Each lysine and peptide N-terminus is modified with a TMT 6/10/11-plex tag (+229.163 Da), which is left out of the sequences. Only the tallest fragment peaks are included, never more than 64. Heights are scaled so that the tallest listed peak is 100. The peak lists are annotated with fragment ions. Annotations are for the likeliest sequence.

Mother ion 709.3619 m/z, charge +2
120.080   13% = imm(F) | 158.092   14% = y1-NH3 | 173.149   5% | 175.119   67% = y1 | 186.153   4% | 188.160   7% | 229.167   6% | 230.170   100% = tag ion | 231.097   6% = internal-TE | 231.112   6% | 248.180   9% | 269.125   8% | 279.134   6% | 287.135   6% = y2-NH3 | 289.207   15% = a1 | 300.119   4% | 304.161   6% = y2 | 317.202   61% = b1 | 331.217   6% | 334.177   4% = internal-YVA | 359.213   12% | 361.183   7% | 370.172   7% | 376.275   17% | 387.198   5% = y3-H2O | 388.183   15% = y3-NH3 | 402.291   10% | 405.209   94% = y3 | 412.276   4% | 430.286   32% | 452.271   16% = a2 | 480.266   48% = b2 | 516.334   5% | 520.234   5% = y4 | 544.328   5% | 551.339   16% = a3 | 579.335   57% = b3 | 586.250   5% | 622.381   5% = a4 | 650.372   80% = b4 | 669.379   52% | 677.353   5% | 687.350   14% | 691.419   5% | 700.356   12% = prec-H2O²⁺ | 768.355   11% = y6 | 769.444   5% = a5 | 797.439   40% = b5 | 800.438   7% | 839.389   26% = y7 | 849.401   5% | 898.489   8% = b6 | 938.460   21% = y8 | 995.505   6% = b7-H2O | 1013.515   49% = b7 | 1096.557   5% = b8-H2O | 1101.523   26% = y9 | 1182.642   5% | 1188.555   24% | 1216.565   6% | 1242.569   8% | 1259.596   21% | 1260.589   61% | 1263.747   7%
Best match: SYVAFTDTER
Probability: 99%
Elemental formula: C60[13C]4H97N14[15N]O21 | Calculated mass: 1416.7088 Da | Mass error: +0.3 ppm | Explained intensity: 69% | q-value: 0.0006 | Specificity: one end was not made by the enzyme | Residues whose order the peaks leave open: none

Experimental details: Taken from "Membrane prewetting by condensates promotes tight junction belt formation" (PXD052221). This sample is of Canis lupus familiaris origin. Conditions of this sample: strain: MDCK-II. Protein cleavage by trypsin. Instrument used: Orbitrap Fusion Lumos.